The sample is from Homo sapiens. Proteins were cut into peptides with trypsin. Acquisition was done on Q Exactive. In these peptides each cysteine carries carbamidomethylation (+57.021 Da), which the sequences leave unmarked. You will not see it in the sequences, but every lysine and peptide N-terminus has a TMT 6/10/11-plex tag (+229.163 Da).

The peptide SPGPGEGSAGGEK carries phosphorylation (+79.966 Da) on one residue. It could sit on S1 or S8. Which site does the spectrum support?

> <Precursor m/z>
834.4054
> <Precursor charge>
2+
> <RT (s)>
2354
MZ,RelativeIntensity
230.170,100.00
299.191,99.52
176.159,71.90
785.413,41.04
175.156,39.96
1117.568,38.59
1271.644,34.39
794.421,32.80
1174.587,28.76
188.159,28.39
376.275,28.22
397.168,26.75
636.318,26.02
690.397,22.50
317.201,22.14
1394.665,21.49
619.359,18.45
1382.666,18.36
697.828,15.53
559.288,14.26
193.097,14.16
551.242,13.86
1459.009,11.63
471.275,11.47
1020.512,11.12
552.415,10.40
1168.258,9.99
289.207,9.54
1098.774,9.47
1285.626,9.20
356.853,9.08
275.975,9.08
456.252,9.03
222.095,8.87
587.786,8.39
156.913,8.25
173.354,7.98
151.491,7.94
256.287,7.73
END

Ion(s) y10 at 1117.568, y11 at 1174.587 and y12 at 1271.644: match for S1, no match for S8. The modification resides on S1; written in full, S(+79.97)PGPGEGSAGGEK.

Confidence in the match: very strong, 99%
Explained peaks:
230.170 → cleaved tag
376.275 → y1
397.168 → b1
551.242 → b3
559.288 → y10(2+)
619.359 → y4
636.318 → y12(2+)
690.397 → y5
785.413 → parent-98(2+)
1020.512 → y9
1117.568 → y10
1174.587 → y11
1271.644 → y12